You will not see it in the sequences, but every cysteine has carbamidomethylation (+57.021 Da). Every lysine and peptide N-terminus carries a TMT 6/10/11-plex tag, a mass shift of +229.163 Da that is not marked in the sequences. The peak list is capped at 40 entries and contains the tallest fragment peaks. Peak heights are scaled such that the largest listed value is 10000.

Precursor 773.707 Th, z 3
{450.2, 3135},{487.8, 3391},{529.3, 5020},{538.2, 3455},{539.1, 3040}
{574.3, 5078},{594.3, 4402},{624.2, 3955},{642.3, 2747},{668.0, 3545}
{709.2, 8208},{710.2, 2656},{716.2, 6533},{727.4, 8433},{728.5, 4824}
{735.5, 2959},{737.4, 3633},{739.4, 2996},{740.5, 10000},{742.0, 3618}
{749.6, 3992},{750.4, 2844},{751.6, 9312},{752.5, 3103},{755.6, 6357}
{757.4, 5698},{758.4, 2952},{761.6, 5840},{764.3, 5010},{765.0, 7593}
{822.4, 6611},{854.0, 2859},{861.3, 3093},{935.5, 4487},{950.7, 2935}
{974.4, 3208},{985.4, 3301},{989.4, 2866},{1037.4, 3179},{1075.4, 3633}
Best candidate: ATGDPW[Trp->Kynurenin]LTDGSYLDGSGFAR
Match probability: 40%
Neutral mass: 2318.099 Da
Assignments:
450.2 y4
574.3 b4
594.3 y6
624.2 b10(2+)
668.0 b11(2+)
709.2 y7
710.2 y7 iso1
740.5 b12-H2O(2+)
749.6 b12(2+)
822.4 y8
861.3 b6
935.5 b16(2+)
950.7 y18-H2O(2+)
974.4 b7
985.4 y9
1037.4 b18(2+)
1075.4 b8

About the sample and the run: The sample was taken from Mus musculus. Digestion of the proteins employed trypsin. How were the spectra acquired? On Orbitrap Fusion Lumos, using CID. Low-resolution MS/MS; allow 0.5 m/z on fragment masses.